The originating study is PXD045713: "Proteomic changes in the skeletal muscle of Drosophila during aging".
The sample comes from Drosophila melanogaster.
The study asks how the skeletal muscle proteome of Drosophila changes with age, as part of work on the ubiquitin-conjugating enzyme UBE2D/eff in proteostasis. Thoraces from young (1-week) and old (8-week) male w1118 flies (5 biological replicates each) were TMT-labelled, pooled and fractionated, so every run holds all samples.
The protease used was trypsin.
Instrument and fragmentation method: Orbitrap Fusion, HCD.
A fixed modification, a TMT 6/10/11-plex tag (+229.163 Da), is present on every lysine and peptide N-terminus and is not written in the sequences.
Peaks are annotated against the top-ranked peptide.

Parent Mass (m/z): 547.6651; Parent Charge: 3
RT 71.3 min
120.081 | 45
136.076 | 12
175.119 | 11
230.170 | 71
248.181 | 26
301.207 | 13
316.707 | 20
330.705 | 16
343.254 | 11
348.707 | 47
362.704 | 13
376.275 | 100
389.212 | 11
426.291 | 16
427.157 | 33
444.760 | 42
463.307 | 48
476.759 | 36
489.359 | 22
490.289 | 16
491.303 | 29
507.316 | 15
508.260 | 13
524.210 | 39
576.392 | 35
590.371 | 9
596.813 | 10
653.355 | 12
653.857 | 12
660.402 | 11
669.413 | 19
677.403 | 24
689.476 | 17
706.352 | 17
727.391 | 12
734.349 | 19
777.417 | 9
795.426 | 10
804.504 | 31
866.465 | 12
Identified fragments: 376.275 y1 +K; 463.307 y2 +S; 576.392 y3 +I; 689.476 y4 +I; 804.504 y5 +D; 343.254 b1 +L; 490.289 b2 +M[Oxidation]; 362.704 b4^2 +PH; 476.759 b6^2 +ID; 426.291 b2-CH4SO; 660.402 b4-CH4SO; 230.170 intact tag
Likeliest peptide: LM[Oxidation]PHIDIISK
Posterior probability: 99%
PTMs: oxidation on M2; Molecular formula: C69[13C]8H131N15[15N]2O19S; Theoretical neutral mass: 1639.9737 Da; Error: -0.1 ppm; Share of listed intensity explained: 42%; Protein match: CAP, isoform R (CAP, Q966V0); Organism: Drosophila melanogaster